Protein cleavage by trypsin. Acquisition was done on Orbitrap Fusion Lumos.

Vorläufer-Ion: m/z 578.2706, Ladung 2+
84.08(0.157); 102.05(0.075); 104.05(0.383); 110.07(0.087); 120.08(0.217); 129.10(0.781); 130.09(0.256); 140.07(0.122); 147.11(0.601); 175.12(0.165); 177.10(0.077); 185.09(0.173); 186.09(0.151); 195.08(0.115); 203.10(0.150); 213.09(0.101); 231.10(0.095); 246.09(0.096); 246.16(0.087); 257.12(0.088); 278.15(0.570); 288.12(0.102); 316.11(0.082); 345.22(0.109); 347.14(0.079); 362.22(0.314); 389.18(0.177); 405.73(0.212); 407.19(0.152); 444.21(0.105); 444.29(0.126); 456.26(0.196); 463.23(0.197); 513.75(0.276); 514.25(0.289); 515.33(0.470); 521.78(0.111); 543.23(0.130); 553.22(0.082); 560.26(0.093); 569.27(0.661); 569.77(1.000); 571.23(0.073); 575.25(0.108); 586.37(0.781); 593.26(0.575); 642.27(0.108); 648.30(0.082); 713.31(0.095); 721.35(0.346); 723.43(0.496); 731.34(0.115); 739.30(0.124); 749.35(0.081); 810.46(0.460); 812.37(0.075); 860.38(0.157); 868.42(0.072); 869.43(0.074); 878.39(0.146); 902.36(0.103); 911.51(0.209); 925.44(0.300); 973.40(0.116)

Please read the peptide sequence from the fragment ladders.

Taking the precursor at m/z 578.2706 with its charge of 2+, we get a neutral mass of 1154.527 Da.

y-ion ladder, read starting at the C-terminus, from H2O plus a proton (19.018):
y1 147.11: +128.09 = K
y2 278.15: +131.04 = M
y3 407.19: +129.04 = E
y(n) 593.26: +186.07 = possibly W, or A + D, or E + G (order not shown)
y(n) 721.35: +128.09 = K
y(n) 868.42: +147.07 = F
y(n) 925.44: +57.02 = G
From the final y ion to the whole peptide (MH+): 230.09 = possibly E + T, or M + V (order not shown)

The b ladder begins at 1.007 (a proton) and is read from the N-terminus:
b2 231.10: +230.09 = possibly E + T, or M + V (order not shown)
b3 288.12: +57.02 = G
b(n) 749.35: +461.23 = a stretch that the mass alone does not identify
b(n) 878.39: +129.04 = E
What remains between the final b ion and the whole peptide (MH+, less water)? 259.13 = possibly K + M (order not shown)

These singly charged ions give only part of the sequence: (230.09 Da)GFK(186.07 Da)EMK.

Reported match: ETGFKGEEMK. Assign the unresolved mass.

ET weighs 230.090, for the gap of 230.09.
GE weighs 186.064, for the gap of 186.07.
Calculated mass 1154.528 Da; observed 1154.527 Da.

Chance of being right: 99%
What each peak is: 84.08 is imm K-NH3, 102.05 is a1, 104.05 is imm M, 120.08 is imm F, 129.10 is y1-H2O, 130.09 is y1-NH3, 147.11 is y1, 203.10 is a2, 213.09 is b2-H2O, 231.10 is b2, 278.15 is y2, 288.12 is b3, 316.11 is internal-GEE, 389.18 is y3-H2O, 407.19 is y3, 444.21 is internal-KGEE, 463.23 is y8²⁺, 513.75 is y9²⁺, 514.25 is y9²⁺ M+1, 569.27 is prec-H2O²⁺, 575.25 is y5-H2O, 593.26 is y5, 721.35 is y6, 731.34 is b7-H2O, 749.35 is b7, 860.38 is b8-H2O, 868.42 is y7, 869.43 is y7 M+1, 878.39 is b8, 925.44 is y8